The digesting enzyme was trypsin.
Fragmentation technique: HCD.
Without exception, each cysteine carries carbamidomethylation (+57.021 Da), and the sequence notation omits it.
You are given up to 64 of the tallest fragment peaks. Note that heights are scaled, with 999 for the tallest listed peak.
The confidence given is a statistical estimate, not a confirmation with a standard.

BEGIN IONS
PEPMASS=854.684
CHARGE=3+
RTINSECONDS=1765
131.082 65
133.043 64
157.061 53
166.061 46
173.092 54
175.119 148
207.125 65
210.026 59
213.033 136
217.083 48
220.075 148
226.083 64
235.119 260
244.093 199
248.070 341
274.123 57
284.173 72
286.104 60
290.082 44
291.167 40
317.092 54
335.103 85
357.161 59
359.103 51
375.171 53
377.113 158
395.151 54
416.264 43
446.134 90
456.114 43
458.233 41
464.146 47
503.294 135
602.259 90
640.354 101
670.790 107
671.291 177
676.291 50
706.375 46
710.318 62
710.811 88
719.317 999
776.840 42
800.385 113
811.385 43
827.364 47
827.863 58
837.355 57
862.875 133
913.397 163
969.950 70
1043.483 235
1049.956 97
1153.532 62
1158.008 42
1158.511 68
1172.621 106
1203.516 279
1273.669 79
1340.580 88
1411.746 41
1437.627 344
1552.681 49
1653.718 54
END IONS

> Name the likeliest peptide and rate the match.
SCSECLTATDPHCGWCHSLQR
P(correct): 0.99

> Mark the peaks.
133.043 (immonium C(cam)), 173.092 (int. TA), 175.119 (y1), 207.125 (int. PH-CO), 217.083 (int. SE), 220.075 (a2), 235.119 (int. PH), 248.070 (b2), 274.123 (int. CL), 290.082 (int. EC), 317.092 (b3-H2O), 335.103 (b3), 357.161 (int. CLT-H2O), 359.103 (int. CSE-H2O), 375.171 (int. CLT), 377.113 (int. CSE), 395.151 (int. PHC), 416.264 (y3), 446.134 (b4-H2O), 464.146 (b4), 503.294 (y4), 602.259 (y9++), 640.354 (y5), 670.790 (y10++), 710.318 (y11-H2O++), 710.811 (y11-NH3++), 719.317 (y11++), 776.840 (y12++), 800.385 (y6), 827.364 (y13++), 827.863 (y13++ isotope), 862.875 (y14++), 913.397 (y15++), 969.950 (y16++), 1043.483 (y8), 1049.956 (y17++), 1158.008 (y19++), 1158.511 (y19++ isotope), 1203.516 (y9), 1340.580 (y10), 1437.627 (y11), 1653.718 (y13)

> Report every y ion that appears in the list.
y1, y3, y4, y5, y6, y8, y9, y10, y11, y12, y13, y14, y15, y16, y17 and y19.

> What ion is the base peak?
The signal at m/z 719.317 is annotated y11++: the last 11 residues (PHCGWCHSLQR), charge 2+.

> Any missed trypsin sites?
None.